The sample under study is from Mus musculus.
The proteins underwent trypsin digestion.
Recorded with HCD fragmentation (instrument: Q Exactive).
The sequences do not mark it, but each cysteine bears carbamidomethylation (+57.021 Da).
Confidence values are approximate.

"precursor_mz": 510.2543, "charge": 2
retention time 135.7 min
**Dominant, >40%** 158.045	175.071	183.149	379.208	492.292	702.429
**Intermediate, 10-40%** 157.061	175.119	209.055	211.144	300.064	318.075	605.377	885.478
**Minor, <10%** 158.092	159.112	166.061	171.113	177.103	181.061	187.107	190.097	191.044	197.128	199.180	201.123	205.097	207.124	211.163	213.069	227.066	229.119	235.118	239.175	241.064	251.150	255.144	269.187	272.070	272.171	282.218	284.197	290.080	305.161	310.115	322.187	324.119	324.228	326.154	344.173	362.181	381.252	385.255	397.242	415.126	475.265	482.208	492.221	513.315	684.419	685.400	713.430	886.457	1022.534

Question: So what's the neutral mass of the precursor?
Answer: That works out to 1018.494 Da: (m/z − 1.00728) × 2.

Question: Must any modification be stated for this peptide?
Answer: Yes, as follows: formylation on the N-terminus.

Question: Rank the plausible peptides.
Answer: [+27.9949]-ECPIIGFR
Match probability: 90%

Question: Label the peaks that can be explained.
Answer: [(158.045, "b1"), (158.092, "y1-NH3"), (171.113, "IG internal"), (175.119, "y1"), (177.103, "GF-CO internal"), (183.149, "PI-CO internal"), (205.097, "GF internal"), (211.144, "PI internal"), (284.197, "IIG internal"), (290.080, "a2"), (300.064, "b2-H2O"), (305.161, "y2-NH3"), (318.075, "b2"), (322.187, "y2"), (324.228, "PII internal"), (362.181, "y3-NH3"), (379.208, "y3"), (381.252, "PIIG internal"), (415.126, "b3"), (475.265, "y4-NH3"), (492.292, "y4"), (605.377, "y5"), (685.400, "y6-NH3"), (702.429, "y6")]